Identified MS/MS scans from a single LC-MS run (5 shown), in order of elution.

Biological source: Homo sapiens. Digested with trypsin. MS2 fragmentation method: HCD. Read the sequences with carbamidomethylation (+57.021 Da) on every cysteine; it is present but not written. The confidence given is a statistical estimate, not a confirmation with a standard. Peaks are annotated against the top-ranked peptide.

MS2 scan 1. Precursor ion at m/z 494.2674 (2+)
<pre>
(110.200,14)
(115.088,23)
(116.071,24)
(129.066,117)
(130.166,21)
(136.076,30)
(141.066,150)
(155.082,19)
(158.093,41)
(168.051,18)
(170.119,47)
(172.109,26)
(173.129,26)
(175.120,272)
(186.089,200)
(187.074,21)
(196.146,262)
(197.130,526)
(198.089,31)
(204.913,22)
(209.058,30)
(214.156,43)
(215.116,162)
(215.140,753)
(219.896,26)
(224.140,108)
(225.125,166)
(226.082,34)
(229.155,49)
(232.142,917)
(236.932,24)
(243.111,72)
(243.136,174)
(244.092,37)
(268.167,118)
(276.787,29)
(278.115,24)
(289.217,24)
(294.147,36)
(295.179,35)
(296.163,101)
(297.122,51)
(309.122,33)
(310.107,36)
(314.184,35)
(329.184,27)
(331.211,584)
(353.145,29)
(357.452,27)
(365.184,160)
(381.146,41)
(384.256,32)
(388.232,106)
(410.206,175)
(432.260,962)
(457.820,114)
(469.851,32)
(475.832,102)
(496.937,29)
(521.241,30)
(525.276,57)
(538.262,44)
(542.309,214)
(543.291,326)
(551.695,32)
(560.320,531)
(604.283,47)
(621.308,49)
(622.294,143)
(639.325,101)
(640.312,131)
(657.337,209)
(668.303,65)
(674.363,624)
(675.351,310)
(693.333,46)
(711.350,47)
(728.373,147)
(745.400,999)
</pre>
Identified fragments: 175.120 [y1+]; 232.142 [y2+]; 331.211 [y3+]; 432.260 [y4+]; 560.320 [y5+]; 674.363 [y6+]; 745.400 [y7+]; 243.136 [b2+]; 158.093 [y1-NH3+]; 215.116 [y2-NH3+]; 314.184 [y3-NH3+]; 542.309 [y5-H2O+]; 543.291 [y5-NH3+]; 657.337 [y6-NH3+]; 728.373 [y7-NH3+]; 225.125 [b2-H2O+]; 296.163 [b3-H2O+]; 410.206 [b4-H2O+]; 538.262 [b5-H2O+]; 215.140 [a2+]; 186.089 [internal AN]; 243.111 [internal NQ]; 329.184 [internal QTV]
ID: Q[Deamidated]LANQTVGR, very high, 99%
Precursor mass error: +5.8 ppm

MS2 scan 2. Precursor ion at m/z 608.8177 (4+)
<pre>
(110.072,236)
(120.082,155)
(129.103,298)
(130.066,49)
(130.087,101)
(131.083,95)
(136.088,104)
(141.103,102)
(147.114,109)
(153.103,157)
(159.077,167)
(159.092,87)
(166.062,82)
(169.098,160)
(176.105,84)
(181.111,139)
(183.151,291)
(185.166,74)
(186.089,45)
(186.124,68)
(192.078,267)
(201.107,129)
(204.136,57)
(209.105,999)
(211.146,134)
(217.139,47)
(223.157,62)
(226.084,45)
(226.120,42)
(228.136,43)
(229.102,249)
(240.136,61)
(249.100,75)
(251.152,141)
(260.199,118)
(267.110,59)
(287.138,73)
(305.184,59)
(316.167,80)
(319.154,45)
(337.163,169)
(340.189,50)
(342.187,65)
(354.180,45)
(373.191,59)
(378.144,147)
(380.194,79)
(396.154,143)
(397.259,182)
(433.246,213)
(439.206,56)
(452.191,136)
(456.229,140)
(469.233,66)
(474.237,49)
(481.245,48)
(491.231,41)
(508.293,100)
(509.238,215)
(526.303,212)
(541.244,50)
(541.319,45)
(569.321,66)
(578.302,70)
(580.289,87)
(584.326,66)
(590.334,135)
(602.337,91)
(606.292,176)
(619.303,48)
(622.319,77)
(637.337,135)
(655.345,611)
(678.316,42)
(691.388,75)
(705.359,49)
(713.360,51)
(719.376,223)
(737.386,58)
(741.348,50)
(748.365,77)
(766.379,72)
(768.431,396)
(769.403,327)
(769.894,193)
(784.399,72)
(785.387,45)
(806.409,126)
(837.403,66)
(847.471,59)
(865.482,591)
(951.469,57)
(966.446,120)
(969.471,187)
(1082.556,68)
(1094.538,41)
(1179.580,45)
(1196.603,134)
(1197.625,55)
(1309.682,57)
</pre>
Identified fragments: 147.114 [y1+]; 260.199 [y2+]; 397.259 [y3+]; 526.303 [y4+]; 176.105 [y4+++]; 655.345 [y5+]; 768.431 [y6+]; 865.482 [y7+]; 433.246 [y7++]; 209.105 [b2+]; 337.163 [b3+]; 452.191 [b4+]; 580.289 [b5+]; 766.379 [b6+]; 837.403 [b7+]; 966.446 [b8+]; 1094.538 [b9+]; 705.359 [b12++]; 784.399 [b14++]; 129.103 [y1-H2O+]; 130.087 [y1-NH3+]; 508.293 [y4-H2O+]; 637.337 [y5-H2O+]; 847.471 [y7-H2O+]; 319.154 [b3-H2O+]; 748.365 [b6-H2O+]; 181.111 [a2+]; 131.083 [internal GT-CO]; 141.103 [internal PA-CO]; 159.077 [internal GT]; 169.098 [internal PA]; 183.151 [internal PL-CO]; 211.146 [internal PL]; 223.157 [internal HL-CO]; 249.100 [internal EH-H2O]; 251.152 [internal HL]; 267.110 [internal EH]; 316.167 [internal PAF]; 340.189 [internal PLE]; 373.191 [internal PAFG]; 378.144 [internal EEH-H2O]; 380.194 [internal EHL]; 396.154 [internal EEH]; 469.233 [internal PLEE]; 474.237 [internal PAFGT]; 509.238 [internal LEEH]; 606.292 [internal PLEEH]; 719.376 [internal PLEEHL]; 110.072 [imm H]; 120.082 [imm F]; 159.092 [imm W]
ID: AHQDKWAEKPAFGTPLEEHLK, very high, 99%
Precursor mass error: +5.4 ppm | Protein: Rho GTPase-activating protein 17 (ARHGAP17, Q68EM7) | Residues: 239-259

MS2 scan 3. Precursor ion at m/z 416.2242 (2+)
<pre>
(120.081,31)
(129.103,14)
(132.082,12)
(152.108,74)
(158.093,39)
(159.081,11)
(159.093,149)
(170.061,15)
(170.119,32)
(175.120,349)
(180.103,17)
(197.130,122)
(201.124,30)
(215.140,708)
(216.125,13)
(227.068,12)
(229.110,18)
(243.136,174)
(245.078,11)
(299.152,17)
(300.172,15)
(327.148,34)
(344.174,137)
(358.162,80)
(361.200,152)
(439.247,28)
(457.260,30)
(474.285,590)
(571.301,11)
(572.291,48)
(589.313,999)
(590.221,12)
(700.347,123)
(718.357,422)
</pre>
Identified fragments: 175.120 [y1+]; 361.200 [y2+]; 474.285 [y3+]; 589.313 [y4+]; 718.357 [y5+]; 243.136 [b2+]; 358.162 [b3+]; 158.093 [y1-NH3+]; 344.174 [y2-NH3+]; 457.260 [y3-NH3+]; 571.301 [y4-H2O+]; 572.291 [y4-NH3+]; 700.347 [y5-H2O+]; 215.140 [a2+]; 245.078 [internal Q[Deamidated]D]; 300.172 [internal LW]; 159.093 [imm W]
ID: LQ[Deamidated]DLWR, very high, 99%
Precursor mass error: +6.2 ppm | Protein: Rho GTPase-activating protein 17 (ARHGAP17, Q68EM7) | Residues: 357-362

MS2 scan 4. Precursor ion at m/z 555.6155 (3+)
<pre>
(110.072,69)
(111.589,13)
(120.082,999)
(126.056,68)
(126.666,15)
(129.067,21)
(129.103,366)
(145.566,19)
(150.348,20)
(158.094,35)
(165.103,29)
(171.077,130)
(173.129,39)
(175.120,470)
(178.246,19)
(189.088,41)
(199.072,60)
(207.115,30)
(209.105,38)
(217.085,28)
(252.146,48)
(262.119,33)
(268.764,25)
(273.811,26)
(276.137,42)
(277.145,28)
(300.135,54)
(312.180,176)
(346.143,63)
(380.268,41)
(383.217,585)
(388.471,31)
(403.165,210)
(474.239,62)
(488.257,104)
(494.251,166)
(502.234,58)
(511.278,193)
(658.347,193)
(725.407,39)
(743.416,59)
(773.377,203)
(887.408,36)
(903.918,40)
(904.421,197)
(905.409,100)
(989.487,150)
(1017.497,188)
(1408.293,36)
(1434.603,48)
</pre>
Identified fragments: 175.120 [y1+]; 312.180 [y2+]; 383.217 [y3+]; 511.278 [y4+]; 658.347 [y5+]; 773.377 [y6+]; 904.421 [y7+]; 1017.497 [y8+]; 217.085 [b2+]; 158.094 [y1-NH3+]; 494.251 [y4-NH3+]; 199.072 [b2-H2O+]; 346.143 [b3-H2O+]; 403.165 [b4-H2O+]; 502.234 [b5-H2O+]; 743.416 [b7-H2O+]; 989.487 [b9-H2O+]; 189.088 [a2+]; 209.105 [internal AH]; 276.137 [internal FQ]; 488.257 [internal KLMD]; 110.072 [imm H]; 120.082 [imm F]
ID: ESFGVKLMDFQAHR, very high, 99%
Precursor mass error: +6.4 ppm | Protein: Rho GTPase-activating protein 17 (ARHGAP17, Q68EM7) | Residues: 496-509

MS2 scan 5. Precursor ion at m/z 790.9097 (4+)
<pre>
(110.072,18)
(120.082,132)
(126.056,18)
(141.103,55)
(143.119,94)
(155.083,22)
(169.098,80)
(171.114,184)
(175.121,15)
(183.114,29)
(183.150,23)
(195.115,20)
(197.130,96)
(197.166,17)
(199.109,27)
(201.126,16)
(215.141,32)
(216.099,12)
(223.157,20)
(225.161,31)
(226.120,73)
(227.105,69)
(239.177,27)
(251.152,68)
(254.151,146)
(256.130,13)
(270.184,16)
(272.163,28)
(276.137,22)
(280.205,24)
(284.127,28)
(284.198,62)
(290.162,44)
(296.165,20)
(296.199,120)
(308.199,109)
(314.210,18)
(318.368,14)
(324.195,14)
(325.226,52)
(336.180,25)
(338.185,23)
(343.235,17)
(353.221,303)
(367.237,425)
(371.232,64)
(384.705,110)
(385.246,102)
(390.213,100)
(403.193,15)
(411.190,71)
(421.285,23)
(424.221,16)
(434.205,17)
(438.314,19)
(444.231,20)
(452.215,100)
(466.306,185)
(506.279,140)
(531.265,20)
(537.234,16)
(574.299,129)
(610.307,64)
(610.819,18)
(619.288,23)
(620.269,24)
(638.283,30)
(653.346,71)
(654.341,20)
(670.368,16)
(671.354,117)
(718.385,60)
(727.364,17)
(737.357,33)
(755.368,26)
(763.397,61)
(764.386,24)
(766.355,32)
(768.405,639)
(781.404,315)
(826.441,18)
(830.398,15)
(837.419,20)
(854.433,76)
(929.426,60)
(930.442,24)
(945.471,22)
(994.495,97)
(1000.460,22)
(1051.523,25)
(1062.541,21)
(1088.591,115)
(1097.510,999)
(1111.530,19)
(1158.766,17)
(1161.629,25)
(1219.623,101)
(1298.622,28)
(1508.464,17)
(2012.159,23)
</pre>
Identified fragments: 175.121 [y1+]; 574.299 [y5+]; 671.354 [y6+]; 336.180 [y6++]; 768.405 [y7+]; 384.705 [y7++]; 994.495 [y9+]; 1051.523 [y10+]; 1219.623 [y12+]; 610.307 [y12++]; 251.152 [b2+]; 338.185 [b3+]; 506.279 [b5+]; 653.346 [b6+]; 781.404 [b7+]; 1088.591 [b10+]; 763.397 [b7-H2O+]; 764.386 [b7-NH3+]; 223.157 [a2+]; 226.120 [internal PAG]; 256.130 [internal SPA]; 284.127 [internal GPE]; 296.165 [internal PPT]; 296.199 [internal VVP]; 308.199 [internal PPL]; 367.237 [internal VVPA]; 411.190 [internal PPTD]; 452.215 [internal PAGPE]; 110.072 [imm H]; 120.082 [imm F]
ID: HISPAFQPPLPPTDGSTVVPAGPEPPPQSSR, high, 90%
Precursor mass error: +3.4 ppm | Protein: Rho GTPase-activating protein 17 (ARHGAP17, Q68EM7) | Residues: 518-548